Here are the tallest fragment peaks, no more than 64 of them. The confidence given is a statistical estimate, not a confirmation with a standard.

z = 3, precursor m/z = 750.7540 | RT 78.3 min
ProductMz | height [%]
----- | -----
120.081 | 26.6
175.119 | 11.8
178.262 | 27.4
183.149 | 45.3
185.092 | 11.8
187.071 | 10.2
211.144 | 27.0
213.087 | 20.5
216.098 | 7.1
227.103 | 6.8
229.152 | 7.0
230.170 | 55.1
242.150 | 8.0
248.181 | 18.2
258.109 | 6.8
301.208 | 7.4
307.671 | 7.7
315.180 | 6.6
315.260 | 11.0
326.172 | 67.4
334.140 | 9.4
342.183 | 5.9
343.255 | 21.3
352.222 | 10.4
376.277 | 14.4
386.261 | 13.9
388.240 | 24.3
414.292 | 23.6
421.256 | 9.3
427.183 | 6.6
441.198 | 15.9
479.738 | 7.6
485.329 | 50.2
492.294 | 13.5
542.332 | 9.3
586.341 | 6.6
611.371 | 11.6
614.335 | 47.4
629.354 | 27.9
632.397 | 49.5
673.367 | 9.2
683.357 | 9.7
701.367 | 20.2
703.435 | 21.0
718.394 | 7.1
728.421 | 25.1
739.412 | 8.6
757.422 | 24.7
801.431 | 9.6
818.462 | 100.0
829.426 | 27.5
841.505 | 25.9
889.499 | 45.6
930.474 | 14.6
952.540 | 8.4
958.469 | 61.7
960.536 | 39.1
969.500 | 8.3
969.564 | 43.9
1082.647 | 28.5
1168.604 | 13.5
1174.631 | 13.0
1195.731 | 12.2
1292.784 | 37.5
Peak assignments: y1 (175.119); y3 (421.256); y4 (492.294); y5 (629.354); y5 2+ (315.180); y6 (728.421); y7 (841.505); y8 (969.564); y9 (1082.647); y10 (1195.731); y11 (1292.784); b1 (301.208); b2 (388.240); b4 (614.335); b5 (701.367); b6 (829.426); b7 (958.469); b9 (1168.604); y8-NH3 (952.540); b5-H2O (683.357); a4 (586.341); a6 (801.431); a7 (930.474); imm F (120.081); cleaved tag (230.170)
Ranking: {"(+229.16)-ASPESQEPLIQLVHAFVR": 0.99}
Mods: a TMT 6/10/11-plex tag on the N-terminus | Chemical formula: C99[13C]4H165N26[15N]O29 | Calculated mass: 2249.2371 Da | Precursor mass error: +1.4 ppm | Explained intensity: 42% | Bonds covered: 15 of 17 | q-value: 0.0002 | Observed mass: 2249.240 Da | Stretches of unproven order: P3-E4, F16-V17

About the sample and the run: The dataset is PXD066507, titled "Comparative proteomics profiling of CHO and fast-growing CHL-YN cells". organism=Cricetulus griseus. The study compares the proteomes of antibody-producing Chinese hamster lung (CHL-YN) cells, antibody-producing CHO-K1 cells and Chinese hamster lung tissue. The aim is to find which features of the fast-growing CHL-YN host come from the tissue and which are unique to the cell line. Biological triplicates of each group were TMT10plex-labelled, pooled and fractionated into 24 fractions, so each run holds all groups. The digest was prepared with trypsin. Precursors were fragmented using HCD; instrument: Orbitrap Fusion Lumos.